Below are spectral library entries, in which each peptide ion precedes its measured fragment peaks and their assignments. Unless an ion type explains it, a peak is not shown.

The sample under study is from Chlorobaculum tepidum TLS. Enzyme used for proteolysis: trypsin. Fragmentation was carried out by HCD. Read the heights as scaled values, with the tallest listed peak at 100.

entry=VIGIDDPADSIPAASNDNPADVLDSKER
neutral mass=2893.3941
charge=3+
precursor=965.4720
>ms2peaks
185.1647|100 a2;
213.1598|47 b2;
240.1337|15 int(PAA);
270.1812|58 b3;
284.1242|70 int(DPA);
286.1399|13 int(GID);
304.1614|8 y2;
317.1100|6 int(SND);
327.1669|6 int(PAAS);
355.2710|12 a4;
371.1567|36 int(PADS);
383.2650|6 b4;
399.1518|10 int(DDPA);
399.2241|6 int(IGID);
401.1673|20 int(GIDD);
432.2556|6 y3;
484.2427|6 int(PADSI);
502.2603|5 y4-17;
519.2892|75 y4;
556.2369|22 int(PAASND);
565.2974|9 y10^2;
613.3184|6 b6;
634.3168|20 y5;
747.3997|25 y6;
846.4678|54 y7;
891.4203|11 y17-17^2;
899.9320|45 y17^2;
961.4957|33 y8;
1032.5317|15 y9;
1129.5848|93 y10;
1141.5486|8 y22^2;
1226.6033|8 y11-17;
1243.6287|50 y11;
1358.6498|11 y12;
1472.7047|7 y13;
1559.7279|23 y14;
1630.7667|18 y15;
1701.8097|6 y16;
1781.8307|14 y17-17;
1798.8551|85 y17
Probability correct: 99%